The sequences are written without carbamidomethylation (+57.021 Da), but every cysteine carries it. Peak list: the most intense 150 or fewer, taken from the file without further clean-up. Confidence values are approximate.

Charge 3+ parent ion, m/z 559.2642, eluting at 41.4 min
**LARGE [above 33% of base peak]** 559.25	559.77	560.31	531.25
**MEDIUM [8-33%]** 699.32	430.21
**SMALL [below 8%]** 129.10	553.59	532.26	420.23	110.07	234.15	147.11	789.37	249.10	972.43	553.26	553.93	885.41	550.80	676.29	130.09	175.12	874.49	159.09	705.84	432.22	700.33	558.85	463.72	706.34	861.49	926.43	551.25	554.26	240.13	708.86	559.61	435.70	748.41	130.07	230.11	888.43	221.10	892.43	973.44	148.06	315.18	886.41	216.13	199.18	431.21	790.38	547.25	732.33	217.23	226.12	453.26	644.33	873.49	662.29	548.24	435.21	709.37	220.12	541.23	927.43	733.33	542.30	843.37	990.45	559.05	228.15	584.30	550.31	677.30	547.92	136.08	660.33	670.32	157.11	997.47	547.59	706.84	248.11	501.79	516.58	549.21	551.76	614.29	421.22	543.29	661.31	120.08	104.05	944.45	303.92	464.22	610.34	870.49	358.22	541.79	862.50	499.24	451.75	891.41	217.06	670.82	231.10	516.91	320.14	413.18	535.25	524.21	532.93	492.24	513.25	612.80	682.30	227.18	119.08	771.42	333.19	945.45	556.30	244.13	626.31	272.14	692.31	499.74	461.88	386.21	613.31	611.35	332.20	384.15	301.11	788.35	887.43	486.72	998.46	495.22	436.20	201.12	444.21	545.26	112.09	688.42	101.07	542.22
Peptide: QHADNIAHLEDAGER 99%
Share of listed intensity explained: 15% | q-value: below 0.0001 | Taxon: Mus musculus | Measured neutral mass: 1674.771 Da | Stretches of unproven order: N5-I6, A12-E14
Ions assigned: 553.59 is prec-NH3+++, 110.07 is H immonium, 789.37 is y7, 249.10 is b2-NH3, 553.26 is prec-H2O+++, 553.93 is prec-NH3+++ isotope, 676.29 is y6, 175.12 is y1, 705.84 is y13++, 432.22 is y4, 463.72 is y8++, 706.34 is y13++ isotope, 926.43 is y8, 554.26 is prec-NH3+++ 2nd isotope, 435.70 is b8-NH3++, 790.38 is y7 isotope, 547.25 is y5, 732.33 is b7-H2O, 662.29 is b6-NH3, 927.43 is y8 isotope, 733.33 is b7-H2O isotope, 677.30 is y6 isotope, 670.32 is y12++, 157.11 is y1-H2O, 997.47 is y9, 706.84 is y13++ 2nd isotope, 248.11 is b2-H2O, 516.58 is y14+++, 549.21 is b5-NH3, 661.31 is b6-H2O, 464.22 is y8++ isotope, 499.24 is y9++, 670.82 is y12++ isotope, 516.91 is y14+++ isotope, 320.14 is b3-NH3, 492.24 is b9-NH3++, 612.80 is y11++, 499.74 is y9++ isotope, 613.31 is y11++ isotope, 301.11 is internal ADN, 998.46 is y9 isotope, 495.22 is internal HLED, 436.20 is b8-NH3++ isotope, 444.21 is b8++, 112.09 is R-NH3 immonium, 101.07 is a1

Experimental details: The biological material was derived from Mus musculus. Recorded for this sample: genotype: wild type; health: healthy. The sample was digested using trypsin. Mass spectrometer: Q Exactive HF-X. Fragmentation method: HCD.